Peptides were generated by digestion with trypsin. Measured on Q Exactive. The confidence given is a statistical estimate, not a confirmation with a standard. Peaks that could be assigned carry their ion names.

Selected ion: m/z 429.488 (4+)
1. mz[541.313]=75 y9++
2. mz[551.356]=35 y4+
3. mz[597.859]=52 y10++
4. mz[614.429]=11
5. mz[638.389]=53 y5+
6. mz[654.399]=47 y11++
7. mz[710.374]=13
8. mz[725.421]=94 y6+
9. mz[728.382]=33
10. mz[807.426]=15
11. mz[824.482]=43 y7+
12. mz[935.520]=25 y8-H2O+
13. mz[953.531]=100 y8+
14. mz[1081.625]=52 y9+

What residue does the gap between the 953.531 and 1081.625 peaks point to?
The match is lysine (K): gap 128.094, residue mass 128.095.

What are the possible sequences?
YDEIIKEVSSYLKK
Probability: 99%